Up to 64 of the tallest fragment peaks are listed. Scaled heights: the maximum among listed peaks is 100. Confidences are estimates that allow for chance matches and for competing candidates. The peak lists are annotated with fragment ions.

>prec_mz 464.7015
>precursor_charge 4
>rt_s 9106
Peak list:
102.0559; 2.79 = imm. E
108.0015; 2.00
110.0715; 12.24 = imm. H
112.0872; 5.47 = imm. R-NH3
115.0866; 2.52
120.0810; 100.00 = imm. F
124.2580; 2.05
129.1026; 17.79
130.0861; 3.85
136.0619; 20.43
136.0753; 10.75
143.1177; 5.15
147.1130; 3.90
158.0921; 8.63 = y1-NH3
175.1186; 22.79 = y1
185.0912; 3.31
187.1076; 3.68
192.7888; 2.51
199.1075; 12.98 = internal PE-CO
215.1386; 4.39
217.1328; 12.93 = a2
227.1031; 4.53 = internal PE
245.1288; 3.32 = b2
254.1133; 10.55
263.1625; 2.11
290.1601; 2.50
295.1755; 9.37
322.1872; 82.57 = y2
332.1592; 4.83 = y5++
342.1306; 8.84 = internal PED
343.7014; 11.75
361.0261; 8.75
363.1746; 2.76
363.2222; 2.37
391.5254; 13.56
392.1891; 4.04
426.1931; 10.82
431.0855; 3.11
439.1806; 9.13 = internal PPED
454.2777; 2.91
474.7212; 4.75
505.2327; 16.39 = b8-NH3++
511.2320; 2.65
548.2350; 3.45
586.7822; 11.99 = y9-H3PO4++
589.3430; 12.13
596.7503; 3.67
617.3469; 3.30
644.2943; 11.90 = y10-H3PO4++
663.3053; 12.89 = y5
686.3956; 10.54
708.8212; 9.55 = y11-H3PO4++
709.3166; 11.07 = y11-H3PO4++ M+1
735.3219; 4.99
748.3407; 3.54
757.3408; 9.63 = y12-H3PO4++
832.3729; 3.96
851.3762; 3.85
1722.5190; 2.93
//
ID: FPPEDFRHS(ph)PEDFR 99%
Calculated mass: 1854.7727 Da
Error: +2.3 ppm
Bonds covered: 4 of 13
Protein: RNA-binding protein 12B (RBM12B, Q8IXT5)
Protein positions: 567-580
Neutral mass: 1854.777 Da

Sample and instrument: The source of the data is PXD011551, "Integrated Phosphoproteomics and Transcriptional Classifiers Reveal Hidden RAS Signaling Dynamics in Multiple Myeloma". The sample under study is from Homo sapiens. For digestion, trypsin was used. The fragmentation method was HCD, and the measurements were made on Q Exactive Plus.